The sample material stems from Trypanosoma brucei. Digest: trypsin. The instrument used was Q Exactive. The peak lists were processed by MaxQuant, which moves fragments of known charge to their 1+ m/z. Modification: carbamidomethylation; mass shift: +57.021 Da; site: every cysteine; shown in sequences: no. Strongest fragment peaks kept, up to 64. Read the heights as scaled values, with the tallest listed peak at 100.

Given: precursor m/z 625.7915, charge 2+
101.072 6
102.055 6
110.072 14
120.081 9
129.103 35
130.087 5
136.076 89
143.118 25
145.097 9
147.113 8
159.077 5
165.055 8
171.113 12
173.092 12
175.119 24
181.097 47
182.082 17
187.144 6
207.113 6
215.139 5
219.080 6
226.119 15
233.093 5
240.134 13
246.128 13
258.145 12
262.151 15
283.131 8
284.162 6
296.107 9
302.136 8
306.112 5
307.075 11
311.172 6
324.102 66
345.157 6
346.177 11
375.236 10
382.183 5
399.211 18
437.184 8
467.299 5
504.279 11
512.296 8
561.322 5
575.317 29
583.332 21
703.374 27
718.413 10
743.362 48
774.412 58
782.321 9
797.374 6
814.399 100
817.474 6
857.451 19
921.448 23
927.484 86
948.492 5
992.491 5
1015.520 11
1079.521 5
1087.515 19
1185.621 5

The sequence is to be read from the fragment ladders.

A neutral mass of 1249.568 Da follows from the precursor at m/z 625.7915 with charge 2+.

y series | from C-terminus | start H2O + H+ (19.018):
y1 175.119: +156.101 = R
y2 262.151: +87.032 = S
y3 399.211: +137.060 = H
y4 512.296: +113.085 = L/I
y5 583.332: +71.036 = A
y6 743.362: +160.030 = C(+57.02)
y7 814.399: +71.037 = A
y8 927.484: +113.085 = L/I
y9 1087.515: +160.031 = C(+57.02)
From the last y ion to the intact peptide (MH+): 163.06 = Y

Start at 1.007 (a proton) and follow the b series from the N-terminus:
b2 324.102: +323.095 = maybe C(+57.02) + Y; order not shown
b3 437.184: +113.082 = L/I

The spectrum matches YCIACAIHSR, whose calculated mass is 1249.570 Da. The mass differences alone cannot distinguish L from I.

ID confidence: confident
Marked peaks:
175.12,y1 +R
262.15,y2 +S
399.21,y3 +H
512.30,y4 +I
583.33,y5 +A
743.36,y6 +C
814.40,y7 +A
927.48,y8 +I
1087.52,y9 +C
324.10,b2 +YC
437.18,b3 +I
382.18,y3-NH3
797.37,y7-NH3
296.11,a2
345.16,CIA internal
110.07,Imm-H
136.08,Imm-Y